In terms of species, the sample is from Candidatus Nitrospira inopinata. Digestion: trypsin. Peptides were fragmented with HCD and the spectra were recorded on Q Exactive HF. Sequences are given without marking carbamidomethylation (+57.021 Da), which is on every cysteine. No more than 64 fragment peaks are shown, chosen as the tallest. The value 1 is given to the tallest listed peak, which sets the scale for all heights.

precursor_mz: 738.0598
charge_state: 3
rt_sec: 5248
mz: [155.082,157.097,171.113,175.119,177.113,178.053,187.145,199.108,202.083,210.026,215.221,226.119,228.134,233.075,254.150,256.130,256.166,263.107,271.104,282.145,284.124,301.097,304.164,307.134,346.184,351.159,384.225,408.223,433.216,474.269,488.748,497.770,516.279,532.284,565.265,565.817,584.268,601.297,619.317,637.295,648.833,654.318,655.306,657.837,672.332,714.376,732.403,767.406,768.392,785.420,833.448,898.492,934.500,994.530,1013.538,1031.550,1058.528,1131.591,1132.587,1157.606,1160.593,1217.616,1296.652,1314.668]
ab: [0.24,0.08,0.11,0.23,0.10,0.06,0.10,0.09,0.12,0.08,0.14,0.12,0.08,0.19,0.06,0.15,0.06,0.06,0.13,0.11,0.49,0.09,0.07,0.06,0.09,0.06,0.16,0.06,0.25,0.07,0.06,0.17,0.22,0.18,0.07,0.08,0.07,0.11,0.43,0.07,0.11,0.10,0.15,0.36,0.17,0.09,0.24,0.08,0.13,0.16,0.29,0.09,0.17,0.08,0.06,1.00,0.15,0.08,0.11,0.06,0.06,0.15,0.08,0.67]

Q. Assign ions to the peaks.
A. 175.119 = y1 +R; 346.184 = y3 +GN; 433.216 = y4 +S; 532.284 = y5 +V; 619.317 = y6 +S; 732.403 = y7 +L; 833.448 = y8 +T; 934.500 = y9 +T; 1031.550 = y10 +P; 516.279 = y10 2+; 1160.593 = y11 +E; 1217.616 = y12 +G; 1314.668 = y13 +P; 657.837 = y13 2+; 714.376 = y14 2+ +L; 202.083 = b2 +NS; 601.297 = b7; 672.332 = b8 +A; 785.420 = b9 +L; 408.223 = y8-H2O 2+; 1013.538 = y10-H2O; 1296.652 = y13-H2O; 648.833 = y13-H2O 2+; 271.104 = b3-H2O; 584.268 = b7-NH3; 654.318 = b8-H2O; 655.306 = b8-NH3; 767.406 = b9-H2O; 768.392 = b9-NH3; 155.082 = int(PG); 171.113 = int(LG); 199.108 = int(PT); 256.166 = int(AAL); 284.124 = int(PGE)

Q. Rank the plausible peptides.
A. NSSLGAAALLPGEPTTLSVSGNR
Est. probability: 0.99

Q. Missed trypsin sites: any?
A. Zero.